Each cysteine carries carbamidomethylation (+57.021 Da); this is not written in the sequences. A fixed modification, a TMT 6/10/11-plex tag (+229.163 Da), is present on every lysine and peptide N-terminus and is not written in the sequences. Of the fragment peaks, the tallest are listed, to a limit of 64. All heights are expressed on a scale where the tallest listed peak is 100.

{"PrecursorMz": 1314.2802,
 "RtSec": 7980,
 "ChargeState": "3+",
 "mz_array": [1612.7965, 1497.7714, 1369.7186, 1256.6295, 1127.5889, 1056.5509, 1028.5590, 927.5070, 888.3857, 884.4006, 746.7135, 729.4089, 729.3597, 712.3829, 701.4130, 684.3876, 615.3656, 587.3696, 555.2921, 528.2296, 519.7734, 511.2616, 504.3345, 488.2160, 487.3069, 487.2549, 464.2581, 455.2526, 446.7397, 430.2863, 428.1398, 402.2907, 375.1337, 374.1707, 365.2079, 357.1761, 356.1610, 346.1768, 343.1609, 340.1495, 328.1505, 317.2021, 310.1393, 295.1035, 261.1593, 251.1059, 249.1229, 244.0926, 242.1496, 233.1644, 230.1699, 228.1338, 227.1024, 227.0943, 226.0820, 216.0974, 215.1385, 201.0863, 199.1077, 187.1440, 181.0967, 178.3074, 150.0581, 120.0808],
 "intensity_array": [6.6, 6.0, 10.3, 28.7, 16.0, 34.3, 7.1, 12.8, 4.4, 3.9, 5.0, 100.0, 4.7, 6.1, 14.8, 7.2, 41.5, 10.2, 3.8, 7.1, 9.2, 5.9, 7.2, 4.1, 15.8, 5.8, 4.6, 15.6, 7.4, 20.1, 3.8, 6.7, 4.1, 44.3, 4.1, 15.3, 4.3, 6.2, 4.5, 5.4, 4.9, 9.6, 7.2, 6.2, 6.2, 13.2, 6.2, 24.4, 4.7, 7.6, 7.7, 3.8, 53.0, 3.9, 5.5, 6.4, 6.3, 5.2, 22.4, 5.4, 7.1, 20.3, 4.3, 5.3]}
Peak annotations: 150.06 [y1] | 251.11 [y2] | 511.26 [y4] | 317.20 [b1] | 430.29 [b2] | 487.31 [b3] | 615.37 [b4] | 729.41 [b5] | 927.51 [b7] | 1056.55 [b8] | 1127.59 [b9] | 1256.63 [b10] | 1369.72 [b11] | 1497.77 [b12] | 1612.80 [b13] | 346.18 [y3-H2O] | 712.38 [b5-NH3] | 402.29 [a2] | 587.37 [a4] | 701.41 [a5] | 1028.56 [a8] | 181.10 [internal-PT-H2O] | 187.14 [internal-TI-CO] | 199.11 [internal-PT] | 201.09 [internal-EA] | 215.14 [internal-TI] | 216.10 [internal-QD-CO] | 227.10 [internal-PE] | 228.13 [internal-IN] | 233.16 [internal-FL-CO] | 242.15 [internal-LQ] | 244.09 [internal-QD] | 261.16 [internal-FL] | 310.14 [internal-PTE-H2O] | 328.15 [internal-PTE] | 343.16 [internal-NEV] | 356.16 [internal-FPE-H2O] | 357.18 [internal-LQD] | 374.17 [internal-FPE] | 375.13 [internal-QDM] | 487.25 [internal-PEFL] | 488.22 [internal-LQDM] | 528.23 [internal-PTEAE] | 120.08 [imm(F)] | 230.17 [cleaved tag]
Best candidate: SLGQNPTEAELQDMINEVDADGNGTIDFPEFLTM (high)
Calculated monoisotopic mass: 3939.8233 Da
Explained intensity: 83%
Observed mass: 3939.819 Da

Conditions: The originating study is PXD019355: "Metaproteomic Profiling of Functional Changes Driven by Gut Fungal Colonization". Source species: Mus musculus. Recorded for this sample: material: jejunal tissue. Protease: trypsin. Fragment spectra were generated by HCD and measured on Orbitrap Fusion Lumos.